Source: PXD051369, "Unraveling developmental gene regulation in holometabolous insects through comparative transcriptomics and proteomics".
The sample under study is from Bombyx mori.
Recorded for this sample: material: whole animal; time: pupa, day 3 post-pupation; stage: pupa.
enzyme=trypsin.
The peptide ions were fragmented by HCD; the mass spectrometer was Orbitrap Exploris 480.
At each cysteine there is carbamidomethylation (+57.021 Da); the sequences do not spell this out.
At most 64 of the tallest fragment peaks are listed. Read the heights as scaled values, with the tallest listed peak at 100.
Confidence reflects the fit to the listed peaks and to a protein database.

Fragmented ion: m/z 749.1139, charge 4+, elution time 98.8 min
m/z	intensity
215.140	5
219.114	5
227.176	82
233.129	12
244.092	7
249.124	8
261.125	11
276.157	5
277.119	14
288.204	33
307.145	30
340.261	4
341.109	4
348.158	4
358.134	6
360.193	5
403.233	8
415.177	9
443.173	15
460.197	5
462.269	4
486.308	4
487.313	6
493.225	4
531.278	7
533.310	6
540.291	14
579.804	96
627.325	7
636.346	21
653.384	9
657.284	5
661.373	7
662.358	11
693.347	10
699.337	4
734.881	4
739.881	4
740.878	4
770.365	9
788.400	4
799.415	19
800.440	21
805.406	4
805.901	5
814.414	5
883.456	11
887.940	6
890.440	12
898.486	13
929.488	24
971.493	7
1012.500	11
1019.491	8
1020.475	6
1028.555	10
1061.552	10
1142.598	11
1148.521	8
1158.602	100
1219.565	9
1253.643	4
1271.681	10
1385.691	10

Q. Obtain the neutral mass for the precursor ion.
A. 2992.426 Da, found by subtracting 1.00728 from the m/z and multiplying the difference by 4.

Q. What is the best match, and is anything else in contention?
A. KYGLAGANDEEAFEIDQNVEFLHDIR
Conf.: 99%

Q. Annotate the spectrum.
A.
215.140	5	unassigned
219.114	5	unassigned
227.176	82	unassigned
233.129	12	unassigned
244.092	7	unassigned
249.124	8	unassigned
261.125	11	unassigned
276.157	5	unassigned
277.119	14	unassigned
288.204	33	y2
307.145	30	unassigned
340.261	4	unassigned
341.109	4	unassigned
348.158	4	internal EAF
358.134	6	internal DQN
360.193	5	unassigned
403.233	8	y3
415.177	9	unassigned
443.173	15	unassigned
460.197	5	unassigned
462.269	4	b4
486.308	4	unassigned
487.313	6	unassigned
493.225	4	unassigned
531.278	7	unassigned
533.310	6	b5
540.291	14	y4
579.804	96	unassigned
627.325	7	y10-17^2+
636.346	21	y5-17
653.384	9	y5
657.284	5	unassigned
661.373	7	b7
662.358	11	unassigned
693.347	10	y11^2+
699.337	4	unassigned
734.881	4	unassigned
739.881	4	unassigned
740.878	4	y12-18^2+
770.365	9	unassigned
788.400	4	unassigned
799.415	19	unassigned
800.440	21	y6
805.406	4	y13-18^2+
805.901	5	y13-17^2+
814.414	5	y13^2+
883.456	11	unassigned
887.940	6	y14^2+
890.440	12	b9
898.486	13	unassigned
929.488	24	y7
971.493	7	unassigned
1012.500	11	unassigned
1019.491	8	b10
1020.475	6	unassigned
1028.555	10	y8
1061.552	10	unassigned
1142.598	11	y9
1148.521	8	b11
1158.602	100	unassigned
1219.565	9	b12
1253.643	4	y10-17
1271.681	10	unassigned
1385.691	10	y11
Likely interfering peptide: LLIPYVHCILEK [z=2] - b2 227.176, y2 276.157, b3 340.261, y5 662.358, y6 799.415, y7 898.486, y8 1061.552, y9 1158.602, y10 1271.681